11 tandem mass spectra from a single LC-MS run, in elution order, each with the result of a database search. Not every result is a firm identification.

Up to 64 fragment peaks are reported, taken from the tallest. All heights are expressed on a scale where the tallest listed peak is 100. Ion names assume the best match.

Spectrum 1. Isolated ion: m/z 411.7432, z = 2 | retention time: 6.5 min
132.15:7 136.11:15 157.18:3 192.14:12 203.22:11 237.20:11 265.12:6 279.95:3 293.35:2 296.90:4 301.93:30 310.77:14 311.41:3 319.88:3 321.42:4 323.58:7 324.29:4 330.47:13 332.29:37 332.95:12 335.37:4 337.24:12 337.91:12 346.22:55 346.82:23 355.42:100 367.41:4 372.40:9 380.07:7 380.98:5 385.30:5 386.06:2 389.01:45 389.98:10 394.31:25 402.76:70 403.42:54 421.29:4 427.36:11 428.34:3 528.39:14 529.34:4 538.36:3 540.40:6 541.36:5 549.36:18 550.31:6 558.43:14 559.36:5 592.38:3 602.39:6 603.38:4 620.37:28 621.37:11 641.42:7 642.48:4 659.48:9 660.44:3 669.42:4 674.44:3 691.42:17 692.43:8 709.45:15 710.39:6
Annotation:
mz,ion
132.15,y1 +L
203.22,y2 +A
558.43,y5 +RKA
659.48,y6 +T
330.47,y6++
265.12,b2 +YT
421.29,b3 +R
549.36,b4 +K
620.37,b5 +A
310.77,b5++
691.42,b6 +A
346.22,b6++
385.30,y4-NH3
540.40,y5-H2O
641.42,y6-H2O
602.39,b5-H2O
674.44,b6-NH3
237.20,a2
592.38,a5
402.76,precursor-H2O++
550.31,b4 isotope
559.36,y5 isotope
621.37,b5 isotope
660.44,y6 isotope
692.43,b6 isotope
Candidates:
1. YTRKAAL (95%)
Mass error: -5.0 ppm | Matched intensity: 39% | Neutral mass: 821.472 Da

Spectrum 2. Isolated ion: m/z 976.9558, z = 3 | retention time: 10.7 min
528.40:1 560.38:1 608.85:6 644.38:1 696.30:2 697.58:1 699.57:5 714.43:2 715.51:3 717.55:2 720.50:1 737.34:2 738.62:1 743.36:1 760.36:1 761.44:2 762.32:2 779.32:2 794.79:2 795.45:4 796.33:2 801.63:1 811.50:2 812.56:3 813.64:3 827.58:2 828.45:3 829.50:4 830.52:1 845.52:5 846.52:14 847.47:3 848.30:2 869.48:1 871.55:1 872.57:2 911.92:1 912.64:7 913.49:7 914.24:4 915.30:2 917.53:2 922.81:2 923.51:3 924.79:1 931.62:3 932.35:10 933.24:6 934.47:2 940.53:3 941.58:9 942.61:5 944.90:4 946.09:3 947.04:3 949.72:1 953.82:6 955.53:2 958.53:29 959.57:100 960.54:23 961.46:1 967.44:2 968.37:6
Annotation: no ion series assigned
Candidates: no confident match
Neutral mass: 2927.846 Da

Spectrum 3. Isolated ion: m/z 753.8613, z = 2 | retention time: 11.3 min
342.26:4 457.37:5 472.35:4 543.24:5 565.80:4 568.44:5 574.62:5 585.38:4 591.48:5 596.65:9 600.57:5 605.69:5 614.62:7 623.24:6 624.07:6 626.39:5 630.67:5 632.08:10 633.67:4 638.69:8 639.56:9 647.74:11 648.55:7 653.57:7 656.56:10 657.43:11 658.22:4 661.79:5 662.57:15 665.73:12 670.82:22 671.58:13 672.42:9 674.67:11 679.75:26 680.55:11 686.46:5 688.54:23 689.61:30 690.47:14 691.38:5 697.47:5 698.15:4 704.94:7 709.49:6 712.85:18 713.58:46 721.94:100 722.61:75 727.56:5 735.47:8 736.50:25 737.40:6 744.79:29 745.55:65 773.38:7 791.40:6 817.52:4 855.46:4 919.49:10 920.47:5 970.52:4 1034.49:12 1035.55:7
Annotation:
mz,ion
817.52,y7
596.65,y10++ +RAM(ox)
689.61,y12++ +GE
472.35,b4
543.24,b5 +A
791.40,b7 +M(ox)T
919.49,b8 +K
1034.49,b9 +D
632.08,b11++ +NN
688.54,b12++ +L
342.26,y3-NH3
773.38,b7-H2O
744.79,precursor-H2O++
920.47,b8 isotope
Candidates:
1. EGERAM(ox)TKDNNLL (99%)
Mass error: -4.2 ppm | Matched intensity: 19% | Neutral mass: 1505.708 Da

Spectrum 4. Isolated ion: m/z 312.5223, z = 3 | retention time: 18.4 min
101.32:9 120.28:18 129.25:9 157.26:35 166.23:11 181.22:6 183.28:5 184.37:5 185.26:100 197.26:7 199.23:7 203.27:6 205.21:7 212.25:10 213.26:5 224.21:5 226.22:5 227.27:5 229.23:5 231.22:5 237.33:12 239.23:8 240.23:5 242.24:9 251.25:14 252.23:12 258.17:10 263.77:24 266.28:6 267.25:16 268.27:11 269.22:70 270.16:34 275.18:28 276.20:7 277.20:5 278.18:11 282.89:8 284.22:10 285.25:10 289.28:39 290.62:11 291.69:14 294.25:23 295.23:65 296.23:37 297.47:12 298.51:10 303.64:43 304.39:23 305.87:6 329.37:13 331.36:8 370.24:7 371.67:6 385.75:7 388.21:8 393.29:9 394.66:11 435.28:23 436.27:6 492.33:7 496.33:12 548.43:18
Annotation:
mz,ion
166.23,y1 +F
435.28,y3 +RL
548.43,y4 +I
331.36,y5++ +I
275.18,b2 +HH
388.21,b3 +I
251.25,b4++ +I
329.37,b5++ +R
385.75,b6++ +L
370.24,b3-H2O
120.28,F immonium
436.27,y3 isotope
Candidates:
1. HHIIRLF (90%)
Mass error: -5.4 ppm | Matched intensity: 16% | Neutral mass: 934.545 Da

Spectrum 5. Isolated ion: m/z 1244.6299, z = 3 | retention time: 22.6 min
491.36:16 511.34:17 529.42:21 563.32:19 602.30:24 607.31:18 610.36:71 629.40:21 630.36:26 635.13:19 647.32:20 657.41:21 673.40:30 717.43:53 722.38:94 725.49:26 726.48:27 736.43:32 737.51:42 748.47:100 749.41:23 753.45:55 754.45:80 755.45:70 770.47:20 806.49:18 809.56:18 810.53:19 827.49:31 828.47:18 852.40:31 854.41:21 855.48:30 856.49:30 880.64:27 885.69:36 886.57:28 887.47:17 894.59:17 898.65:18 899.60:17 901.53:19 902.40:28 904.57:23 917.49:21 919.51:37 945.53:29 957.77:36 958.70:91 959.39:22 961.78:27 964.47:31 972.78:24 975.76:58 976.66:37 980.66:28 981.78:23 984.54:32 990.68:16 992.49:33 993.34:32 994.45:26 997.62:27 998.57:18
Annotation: no ion series assigned
Candidates: no peptide assigned
Neutral mass: 3730.868 Da

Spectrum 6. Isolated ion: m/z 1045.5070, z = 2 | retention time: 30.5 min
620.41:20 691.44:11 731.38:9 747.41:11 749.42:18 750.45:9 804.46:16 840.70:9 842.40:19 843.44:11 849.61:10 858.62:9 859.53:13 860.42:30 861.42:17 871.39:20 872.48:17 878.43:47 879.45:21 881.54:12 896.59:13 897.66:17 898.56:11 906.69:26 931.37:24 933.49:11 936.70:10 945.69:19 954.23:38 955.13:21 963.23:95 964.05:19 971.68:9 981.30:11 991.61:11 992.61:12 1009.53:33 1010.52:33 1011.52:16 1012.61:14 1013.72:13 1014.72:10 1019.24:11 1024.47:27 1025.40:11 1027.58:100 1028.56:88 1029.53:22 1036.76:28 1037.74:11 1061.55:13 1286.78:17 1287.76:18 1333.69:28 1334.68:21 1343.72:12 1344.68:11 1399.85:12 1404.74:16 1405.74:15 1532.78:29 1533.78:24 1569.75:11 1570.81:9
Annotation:
mz,ion
747.41,y7
804.46,y8 +G
933.49,y9 +E
1061.55,y10 +K
1333.69,y13 +GSQ
1404.74,y14 +A
1532.78,y16 +GA
1286.78,b13
1343.72,b14 +G
1569.75,b16 +PE
963.23,b20++
1036.76,precursor-H2O++
1287.76,b13 isotope
1334.68,y13 isotope
1344.68,b14 isotope
1405.74,y14 isotope
1533.78,y16 isotope
1570.81,b16 isotope
Candidates:
1. TQQSIGAAGSQKEGPEGANLF (99%)
Mass error: -3.9 ppm | Matched intensity: 29% | Neutral mass: 2088.999 Da

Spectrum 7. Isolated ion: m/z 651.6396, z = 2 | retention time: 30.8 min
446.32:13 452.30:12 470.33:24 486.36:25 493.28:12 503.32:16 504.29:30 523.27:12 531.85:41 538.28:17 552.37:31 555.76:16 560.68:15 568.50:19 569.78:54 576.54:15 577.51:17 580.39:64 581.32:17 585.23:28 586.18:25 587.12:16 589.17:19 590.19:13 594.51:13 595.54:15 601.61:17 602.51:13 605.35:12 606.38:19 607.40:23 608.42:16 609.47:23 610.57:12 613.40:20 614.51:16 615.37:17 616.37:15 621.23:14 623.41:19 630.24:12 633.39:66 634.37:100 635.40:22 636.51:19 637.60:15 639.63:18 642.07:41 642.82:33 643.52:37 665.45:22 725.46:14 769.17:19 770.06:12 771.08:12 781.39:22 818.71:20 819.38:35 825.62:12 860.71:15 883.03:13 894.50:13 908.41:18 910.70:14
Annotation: no ion series assigned
Candidates: unassigned
Neutral mass: 1301.265 Da

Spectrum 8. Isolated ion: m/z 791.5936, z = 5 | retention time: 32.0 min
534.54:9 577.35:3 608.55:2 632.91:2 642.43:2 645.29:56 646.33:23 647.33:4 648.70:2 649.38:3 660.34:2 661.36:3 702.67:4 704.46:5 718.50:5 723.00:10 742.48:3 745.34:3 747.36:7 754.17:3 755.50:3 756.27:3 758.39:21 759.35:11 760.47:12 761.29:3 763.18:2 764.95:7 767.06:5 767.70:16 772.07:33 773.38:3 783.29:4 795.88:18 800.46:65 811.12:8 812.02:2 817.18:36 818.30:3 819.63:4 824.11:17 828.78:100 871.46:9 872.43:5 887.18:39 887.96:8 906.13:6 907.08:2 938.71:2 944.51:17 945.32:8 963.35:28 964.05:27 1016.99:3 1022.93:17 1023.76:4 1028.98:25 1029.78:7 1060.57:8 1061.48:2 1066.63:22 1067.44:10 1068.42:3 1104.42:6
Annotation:
mz,ion
645.29,y5
758.39,y6 +L
871.46,y7 +L
534.54,y9++ +PV
649.38,b5
817.18,b21+++
887.18,b23+++ +PI
944.51,b25+++ +GD
963.35,b26+++ +G
1066.63,b29+++ +PVL
646.33,y5 isotope
759.35,y6 isotope
872.43,y7 isotope
Candidates:
1. KIRHNIEDGSVQLADHYQQNTPIGDGPVLLPDNHY (90%)
Mass error: -3.5 ppm | Matched intensity: 36% | Neutral mass: 3952.932 Da

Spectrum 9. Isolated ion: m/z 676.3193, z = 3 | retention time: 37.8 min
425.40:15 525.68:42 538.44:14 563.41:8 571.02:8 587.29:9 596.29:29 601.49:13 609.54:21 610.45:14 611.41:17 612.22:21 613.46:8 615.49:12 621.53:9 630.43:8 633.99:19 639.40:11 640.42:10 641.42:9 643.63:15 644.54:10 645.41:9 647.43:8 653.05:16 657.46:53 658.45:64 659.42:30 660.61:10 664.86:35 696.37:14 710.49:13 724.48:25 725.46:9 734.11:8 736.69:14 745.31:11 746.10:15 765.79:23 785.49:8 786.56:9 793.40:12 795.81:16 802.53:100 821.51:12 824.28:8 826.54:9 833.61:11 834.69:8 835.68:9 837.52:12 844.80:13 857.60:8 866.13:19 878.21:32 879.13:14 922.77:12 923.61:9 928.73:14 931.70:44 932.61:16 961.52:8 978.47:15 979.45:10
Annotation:
mz,ion
425.40,y3 +KMF
609.54,y5 +AI
724.48,y6 +D
837.52,y7 +L
525.68,y9++ +PD
821.51,y14++
878.21,y15++ +L
928.73,y16++ +T
978.47,b9
866.13,b16++
931.70,b17++ +M
538.44,y4 or b10++
725.46,y6 isotope
979.45,b9 isotope
Candidates:
1. NGTLDHPDQPDLDAIKMF (99%)
Mass error: -5.2 ppm | Matched intensity: 26% | Neutral mass: 2025.936 Da

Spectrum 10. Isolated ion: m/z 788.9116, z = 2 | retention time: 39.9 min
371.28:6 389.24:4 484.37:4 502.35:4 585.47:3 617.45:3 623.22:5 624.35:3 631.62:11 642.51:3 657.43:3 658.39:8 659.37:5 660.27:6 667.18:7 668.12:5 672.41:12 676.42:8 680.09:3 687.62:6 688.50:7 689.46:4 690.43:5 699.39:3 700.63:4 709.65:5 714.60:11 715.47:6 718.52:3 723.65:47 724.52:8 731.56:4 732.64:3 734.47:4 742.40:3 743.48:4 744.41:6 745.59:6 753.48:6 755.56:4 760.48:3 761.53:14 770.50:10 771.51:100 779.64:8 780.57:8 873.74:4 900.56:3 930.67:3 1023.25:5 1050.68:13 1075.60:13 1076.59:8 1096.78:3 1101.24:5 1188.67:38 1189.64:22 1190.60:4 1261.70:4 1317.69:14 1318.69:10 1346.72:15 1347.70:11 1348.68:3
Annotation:
mz,ion
389.24,y3 +EQL
502.35,y4 +I
744.41,y6 +EL
900.56,y7 +R
1261.70,y10 +PTY
631.62,y10++
1075.60,b9
1188.67,b10 +I
1317.69,b11 +E
371.28,y3-H2O
484.37,y4-H2O
723.65,b12++ or y12-H2O++
1076.59,b9 isotope
1189.64,b10 isotope
1318.69,b11 isotope
Candidates:
1. LSDPTYRELIEQL (99%)
Mass error: -3.7 ppm | Matched intensity: 34% | Neutral mass: 1575.809 Da

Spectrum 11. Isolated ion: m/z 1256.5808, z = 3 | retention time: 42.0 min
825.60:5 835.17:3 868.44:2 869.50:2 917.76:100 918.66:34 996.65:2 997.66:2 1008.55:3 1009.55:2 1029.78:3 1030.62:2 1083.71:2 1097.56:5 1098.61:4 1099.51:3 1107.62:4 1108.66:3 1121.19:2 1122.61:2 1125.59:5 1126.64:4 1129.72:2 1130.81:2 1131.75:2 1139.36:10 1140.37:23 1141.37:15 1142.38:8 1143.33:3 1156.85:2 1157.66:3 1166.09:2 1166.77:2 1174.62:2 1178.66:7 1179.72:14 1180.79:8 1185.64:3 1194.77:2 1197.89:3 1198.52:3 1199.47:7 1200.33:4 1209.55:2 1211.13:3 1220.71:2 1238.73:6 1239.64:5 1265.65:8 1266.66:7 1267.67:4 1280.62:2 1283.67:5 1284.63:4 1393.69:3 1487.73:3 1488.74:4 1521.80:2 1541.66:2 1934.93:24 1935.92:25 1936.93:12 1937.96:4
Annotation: no ion series assigned
Candidates: no peptide assigned
Neutral mass: 3766.721 Da

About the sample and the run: Organism of origin: Homo sapiens. The study asks how phosphorylation controls the stability of the RNA-binding protein CELF1 during epithelial-to-mesenchymal transition of breast epithelial cells. GFP-tagged CELF1 was expressed in MCF-10A cells treated with TGF-beta and the proteasome inhibitor MG-132, pulled down with GFP-trap, gel-purified and digested separately with trypsin or chymotrypsin to map post-translational modification sites. Conditions of this sample: strain: MCF-10A; material: cells, GFP-CELF1 immunoprecipitate gel band; genotype: overexpression of GFP-tagged wild-type CELF1; extract: chymotrypsin digest. For digestion, chymotrypsin was used. The peptide ions were fragmented by CID; the mass spectrometer was Orbitrap Fusion Lumos. MS2 resolution: low (0.5 m/z tolerance).